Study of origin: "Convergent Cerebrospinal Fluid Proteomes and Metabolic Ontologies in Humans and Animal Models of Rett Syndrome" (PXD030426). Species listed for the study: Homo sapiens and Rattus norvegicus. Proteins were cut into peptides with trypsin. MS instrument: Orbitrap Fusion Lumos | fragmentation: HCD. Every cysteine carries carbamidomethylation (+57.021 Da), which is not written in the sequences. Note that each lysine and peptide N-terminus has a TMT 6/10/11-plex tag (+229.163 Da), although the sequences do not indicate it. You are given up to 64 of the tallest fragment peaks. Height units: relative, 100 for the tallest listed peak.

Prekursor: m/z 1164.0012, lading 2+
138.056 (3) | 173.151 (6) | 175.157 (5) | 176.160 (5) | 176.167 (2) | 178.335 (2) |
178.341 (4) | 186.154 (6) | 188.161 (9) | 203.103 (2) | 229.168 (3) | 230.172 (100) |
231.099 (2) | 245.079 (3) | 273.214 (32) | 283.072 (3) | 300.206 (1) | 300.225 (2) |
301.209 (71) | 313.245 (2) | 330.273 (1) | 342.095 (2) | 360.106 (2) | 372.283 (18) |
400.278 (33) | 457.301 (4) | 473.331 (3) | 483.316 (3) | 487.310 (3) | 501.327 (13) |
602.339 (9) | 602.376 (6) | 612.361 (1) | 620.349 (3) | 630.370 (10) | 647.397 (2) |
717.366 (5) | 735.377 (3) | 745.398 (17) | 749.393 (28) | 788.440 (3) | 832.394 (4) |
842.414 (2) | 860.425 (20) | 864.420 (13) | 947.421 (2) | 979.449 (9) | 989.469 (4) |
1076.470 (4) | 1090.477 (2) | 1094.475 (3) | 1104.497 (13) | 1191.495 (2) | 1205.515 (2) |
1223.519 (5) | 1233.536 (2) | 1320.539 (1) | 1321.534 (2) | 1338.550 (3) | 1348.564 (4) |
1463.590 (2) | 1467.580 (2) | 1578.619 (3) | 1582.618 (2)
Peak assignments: 230.172 is tag ion | 301.209 is b1 | 400.278 is b2 | 273.214 is a1 | 749.393 is y4 | 860.425 is b6 | 372.283 is a2 | 745.398 is b5 | 1104.497 is b8 | 501.327 is b3 | 864.420 is y5 | 630.370 is b4 | 602.339 is internal-DKE | 979.449 is y6 | 602.376 is a4 | 717.366 is internal-DDKE | 1223.519 is y8 | 1348.564 is b10 | 989.469 is b7 | 1076.470 is y7-H2O | 1094.475 is y7 | 245.079 is y2-H2O | 483.316 is b3-H2O | 1338.550 is y9 | 1578.619 is b12 | 487.310 is internal-KE | 473.331 is a3 | 1463.590 is b11 | 1205.515 is y8-H2O | 360.106 is internal-EDD | 1233.536 is b9 | 342.095 is internal-EDD-H2O | 1321.534 is y9-H2O+i | 842.414 is b6-H2O | 1582.618 is y11 | 203.103 is internal-TE-CO | 231.099 is internal-TE | 1467.580 is y10 | 1090.477 is b15(2+) | 1320.539 is y9-H2O | 612.361 is b4-H2O
Best candidate: AVTEDDEDEDDDKEDE, almost certain, 98%
Chemical formula: C87[13C]8H145N19[15N]2O46
Calculated monoisotopic mass: 2325.9862 Da
Precursor mass error: +0.7 ppm
Source protein: Testican-1 (SPOCK1, Q08629)
Residues: 419-434
Protein's organism: Homo sapiens
Termini: one end was not made by the enzyme
Order not fixed by the main ion series: K13-D15